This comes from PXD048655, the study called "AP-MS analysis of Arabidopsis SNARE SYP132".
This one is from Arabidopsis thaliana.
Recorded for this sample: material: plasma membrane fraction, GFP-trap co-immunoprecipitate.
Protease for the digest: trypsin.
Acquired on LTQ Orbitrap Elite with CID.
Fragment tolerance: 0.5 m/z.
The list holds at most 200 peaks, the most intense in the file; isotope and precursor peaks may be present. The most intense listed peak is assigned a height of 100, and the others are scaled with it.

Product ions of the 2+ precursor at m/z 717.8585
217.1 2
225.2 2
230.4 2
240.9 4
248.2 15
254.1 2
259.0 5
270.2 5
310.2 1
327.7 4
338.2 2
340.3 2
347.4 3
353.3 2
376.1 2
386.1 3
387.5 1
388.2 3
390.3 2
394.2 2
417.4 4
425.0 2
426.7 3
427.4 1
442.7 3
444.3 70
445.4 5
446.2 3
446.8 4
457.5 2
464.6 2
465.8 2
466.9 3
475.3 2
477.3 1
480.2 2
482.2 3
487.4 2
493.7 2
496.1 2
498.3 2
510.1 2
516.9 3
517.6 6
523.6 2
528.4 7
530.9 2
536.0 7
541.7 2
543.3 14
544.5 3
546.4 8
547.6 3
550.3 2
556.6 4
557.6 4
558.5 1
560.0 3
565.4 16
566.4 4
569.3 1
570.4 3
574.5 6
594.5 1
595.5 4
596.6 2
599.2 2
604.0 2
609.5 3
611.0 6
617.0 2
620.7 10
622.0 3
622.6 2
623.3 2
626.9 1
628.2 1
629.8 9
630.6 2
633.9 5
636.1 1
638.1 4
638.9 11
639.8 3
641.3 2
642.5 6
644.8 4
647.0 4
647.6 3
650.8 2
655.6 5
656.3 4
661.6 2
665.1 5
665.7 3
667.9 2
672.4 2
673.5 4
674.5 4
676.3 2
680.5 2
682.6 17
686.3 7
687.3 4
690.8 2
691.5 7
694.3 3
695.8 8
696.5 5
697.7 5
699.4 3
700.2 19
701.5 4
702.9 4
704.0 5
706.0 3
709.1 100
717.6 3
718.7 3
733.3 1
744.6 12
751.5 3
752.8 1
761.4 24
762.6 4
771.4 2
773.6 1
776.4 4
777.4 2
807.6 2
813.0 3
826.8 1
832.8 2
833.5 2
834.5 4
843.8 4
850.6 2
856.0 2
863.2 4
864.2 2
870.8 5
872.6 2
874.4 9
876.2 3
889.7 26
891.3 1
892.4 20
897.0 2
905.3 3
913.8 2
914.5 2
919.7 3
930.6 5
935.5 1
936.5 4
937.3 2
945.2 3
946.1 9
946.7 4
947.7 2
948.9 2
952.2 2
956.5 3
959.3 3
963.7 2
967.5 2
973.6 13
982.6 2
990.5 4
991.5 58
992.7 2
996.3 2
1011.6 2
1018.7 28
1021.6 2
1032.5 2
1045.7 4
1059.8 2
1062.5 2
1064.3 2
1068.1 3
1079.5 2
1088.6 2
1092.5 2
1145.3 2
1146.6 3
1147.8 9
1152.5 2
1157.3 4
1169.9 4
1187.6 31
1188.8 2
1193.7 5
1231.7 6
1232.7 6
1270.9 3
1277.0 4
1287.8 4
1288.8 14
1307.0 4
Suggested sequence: ASEEEKW(diox)VPVTK [0.90]
PTMs: dioxidation on W7 | Elemental formula: C63H99N15O23 | Theoretical neutral mass: 1433.7038 Da | Mass error: -1.0 ppm | Stretches of unproven order: P9-V10
Assigned peaks:
248.2	y2
270.2	b3-H2O
417.4	b4
444.3	y4
543.3	y5
546.4	b5
547.6	b5 13C
565.4	y9-H2O 2+
629.8	y10-H2O 2+
638.9	y10 2+
682.6	y11 2+
709.1	p-H2O 2+
761.4	y6
762.6	y6 13C
874.4	b7-H2O
889.7	y7
892.4	b7
973.6	b8-H2O
991.5	b8
1018.7	y8
1147.8	y9
1187.6	b10
1288.8	b11